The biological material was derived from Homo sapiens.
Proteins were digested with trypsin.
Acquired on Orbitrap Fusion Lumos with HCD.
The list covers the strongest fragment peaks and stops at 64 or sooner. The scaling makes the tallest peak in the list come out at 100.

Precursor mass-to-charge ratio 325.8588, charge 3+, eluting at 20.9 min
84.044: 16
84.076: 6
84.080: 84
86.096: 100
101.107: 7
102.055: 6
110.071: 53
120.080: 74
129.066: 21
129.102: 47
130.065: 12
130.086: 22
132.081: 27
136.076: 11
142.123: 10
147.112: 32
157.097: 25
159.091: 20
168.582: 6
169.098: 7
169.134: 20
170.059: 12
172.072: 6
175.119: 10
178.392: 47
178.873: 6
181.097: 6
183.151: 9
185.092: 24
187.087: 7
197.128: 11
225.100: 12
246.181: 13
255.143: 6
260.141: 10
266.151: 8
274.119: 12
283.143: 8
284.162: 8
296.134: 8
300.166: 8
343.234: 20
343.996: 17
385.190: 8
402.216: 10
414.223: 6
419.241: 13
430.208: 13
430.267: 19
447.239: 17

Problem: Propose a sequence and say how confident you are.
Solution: KGNFVSPVK - firm

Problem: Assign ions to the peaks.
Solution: 84.080 is Imm-K-NH3, 101.107 is a1, 120.080 is Imm-F, 129.102 is y1-H2O, 130.086 is y1-NH3, 147.112 is y1, 169.098 is b2-NH3, 246.181 is y2, 266.151 is internal-VSP-H2O, 283.143 is b3-NH3, 284.162 is internal-VSP, 300.166 is b3, 343.234 is y3, 419.241 is a4, 430.208 is b4-NH3, 430.267 is y4, 447.239 is b4

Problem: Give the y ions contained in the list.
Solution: y1, y2, y3 and y4.